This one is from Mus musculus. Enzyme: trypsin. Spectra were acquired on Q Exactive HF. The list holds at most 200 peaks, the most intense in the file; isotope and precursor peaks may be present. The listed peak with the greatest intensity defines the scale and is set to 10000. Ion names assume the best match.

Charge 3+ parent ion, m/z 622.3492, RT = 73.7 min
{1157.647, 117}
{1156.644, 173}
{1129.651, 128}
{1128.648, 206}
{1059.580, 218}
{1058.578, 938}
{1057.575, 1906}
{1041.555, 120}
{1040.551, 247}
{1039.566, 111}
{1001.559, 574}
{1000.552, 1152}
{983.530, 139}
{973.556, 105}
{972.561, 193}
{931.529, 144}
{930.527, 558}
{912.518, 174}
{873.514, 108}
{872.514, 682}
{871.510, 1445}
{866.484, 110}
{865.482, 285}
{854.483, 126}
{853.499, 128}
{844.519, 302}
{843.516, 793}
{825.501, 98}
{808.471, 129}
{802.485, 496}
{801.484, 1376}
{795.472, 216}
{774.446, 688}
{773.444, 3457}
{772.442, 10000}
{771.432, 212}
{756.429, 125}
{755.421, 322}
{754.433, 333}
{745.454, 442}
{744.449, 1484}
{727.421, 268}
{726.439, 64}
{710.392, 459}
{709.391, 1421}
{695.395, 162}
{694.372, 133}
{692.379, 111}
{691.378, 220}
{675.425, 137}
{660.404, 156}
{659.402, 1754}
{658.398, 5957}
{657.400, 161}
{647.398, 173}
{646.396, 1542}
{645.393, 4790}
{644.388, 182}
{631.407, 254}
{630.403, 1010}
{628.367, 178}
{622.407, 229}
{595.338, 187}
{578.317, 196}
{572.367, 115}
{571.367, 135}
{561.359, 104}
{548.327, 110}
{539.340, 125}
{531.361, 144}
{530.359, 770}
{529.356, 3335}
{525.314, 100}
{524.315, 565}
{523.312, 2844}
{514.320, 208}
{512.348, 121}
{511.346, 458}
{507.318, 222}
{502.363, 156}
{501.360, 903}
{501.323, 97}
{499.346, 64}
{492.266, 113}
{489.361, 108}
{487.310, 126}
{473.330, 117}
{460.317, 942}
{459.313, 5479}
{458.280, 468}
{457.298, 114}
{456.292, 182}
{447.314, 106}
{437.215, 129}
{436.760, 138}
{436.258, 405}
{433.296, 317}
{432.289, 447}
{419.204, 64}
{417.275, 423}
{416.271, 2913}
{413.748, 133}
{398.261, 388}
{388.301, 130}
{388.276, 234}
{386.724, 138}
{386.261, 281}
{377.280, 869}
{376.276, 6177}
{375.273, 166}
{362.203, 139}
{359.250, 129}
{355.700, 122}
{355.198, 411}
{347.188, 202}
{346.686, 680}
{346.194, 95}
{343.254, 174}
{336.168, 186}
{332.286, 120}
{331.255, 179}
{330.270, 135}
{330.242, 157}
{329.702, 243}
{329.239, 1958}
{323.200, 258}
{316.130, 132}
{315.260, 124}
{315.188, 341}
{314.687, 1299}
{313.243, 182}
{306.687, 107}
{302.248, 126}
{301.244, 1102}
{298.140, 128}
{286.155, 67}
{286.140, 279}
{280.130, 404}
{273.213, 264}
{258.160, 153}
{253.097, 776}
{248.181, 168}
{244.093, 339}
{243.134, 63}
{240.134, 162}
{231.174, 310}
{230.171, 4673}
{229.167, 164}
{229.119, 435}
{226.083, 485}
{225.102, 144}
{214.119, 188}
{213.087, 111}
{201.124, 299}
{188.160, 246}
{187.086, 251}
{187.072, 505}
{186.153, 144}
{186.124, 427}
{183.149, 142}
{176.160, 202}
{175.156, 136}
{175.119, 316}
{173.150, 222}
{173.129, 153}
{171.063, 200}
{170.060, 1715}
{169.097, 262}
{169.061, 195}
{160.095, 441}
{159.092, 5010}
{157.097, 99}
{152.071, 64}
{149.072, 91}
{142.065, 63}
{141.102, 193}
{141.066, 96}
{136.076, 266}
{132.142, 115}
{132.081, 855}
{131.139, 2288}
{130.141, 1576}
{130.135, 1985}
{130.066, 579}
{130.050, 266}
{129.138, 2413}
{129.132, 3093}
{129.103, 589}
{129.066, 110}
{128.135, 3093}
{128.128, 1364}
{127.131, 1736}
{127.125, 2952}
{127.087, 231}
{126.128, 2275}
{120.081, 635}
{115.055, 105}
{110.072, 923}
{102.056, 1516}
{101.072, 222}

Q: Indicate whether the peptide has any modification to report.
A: Yes - a TMT 6/10/11-plex tag on the N-terminus, oxidation on M11 and a TMT 6/10/11-plex tag on K12.

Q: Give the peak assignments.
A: 376.276 -> y1, 523.312 -> y2, 709.391 -> y3, 355.198 -> y3(2+), 865.482 -> y5, 329.239 -> b1, 416.271 -> b2, 529.356 -> b3, 658.398 -> b4, 772.442 -> b5, 871.510 -> b6, 1000.552 -> b7, 1057.575 -> b8, 1156.644 -> b9, 359.250 -> y1-17, 459.313 -> y2-64, 645.393 -> y3-64, 691.378 -> y3-18, 323.200 -> y3-64(2+), 346.686 -> y3-17(2+), 801.484 -> y5-64, 930.527 -> y6-64, 398.261 -> b2-18, 511.346 -> b3-18, 754.433 -> b5-18, 755.421 -> b5-17, 853.499 -> b6-18, 854.483 -> b6-17, 983.530 -> b7-17, 1039.566 -> b8-18, 1040.551 -> b8-17, 301.244 -> a1, 388.276 -> a2, 501.360 -> a3, 630.403 -> a4, 744.449 -> a5, 843.516 -> a6, 972.561 -> a7, 1128.648 -> a9, 129.103 -> int(GV-28), 157.097 -> int(GV), 169.061 -> int(EG-18), 173.129 -> int(SL-28), 186.124 -> int(NV-28), 187.072 -> int(EG), 201.124 -> int(SL), 214.119 -> int(NV), 226.083 -> int(EN-18), 229.119 -> int(VE), 243.134 -> int(LE), 244.093 -> int(EN), 258.160 -> int(VW-28), 286.140 -> int(VEG), 286.155 -> int(VW), 102.056 -> immonium E, 159.092 -> immonium W, 230.171 -> intact tag, 126.128 -> tag reporter, 127.125 -> tag reporter, 127.131 -> tag reporter, 128.128 -> tag reporter, 128.135 -> tag reporter, 129.132 -> tag reporter, 129.138 -> tag reporter, 130.135 -> tag reporter, 130.141 -> tag reporter, 131.139 -> tag reporter, 132.142 -> tag reporter 13C, 160.095 -> immonium W 13C, 231.174 -> intact tag 13C, 302.248 -> a1 13C, 330.242 -> b1 13C, 347.188 -> y3-17(2+) 13C, 355.700 -> y3(2+) 13C, 377.280 -> y1 13C, 417.275 -> b2 13C, 460.317 -> y2-64 13C, 502.363 -> a3 13C, 512.348 -> b3-18 13C, 524.315 -> y2 13C, 525.314 -> y2 13C2, 530.359 -> b3 13C, 531.361 -> b3 13C2, 631.407 -> a4 13C, 646.396 -> y3-64 13C, 647.398 -> y3-64 13C2, 659.402 -> b4 13C, 660.404 -> b4 13C2, 692.379 -> y3-18 13C, 710.392 -> y3 13C, 745.454 -> a5 13C, 756.429 -> b5-17 13C, 773.444 -> b5 13C, 774.446 -> b5 13C2, 802.485 -> y5-64 13C, 844.519 -> a6 13C, 866.484 -> y5 13C, 872.514 -> b6 13C, 873.514 -> b6 13C2, 931.529 -> y6-64 13C, 1001.559 -> b7 13C, 1041.555 -> b8-17 13C, 1058.578 -> b8 13C, 1059.580 -> b8 13C2, 1129.651 -> a9 13C, 1157.647 -> b9 13C

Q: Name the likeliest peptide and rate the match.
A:
* (+229.16)-VSLENVEGVWM(+15.99)K(+229.16): 99%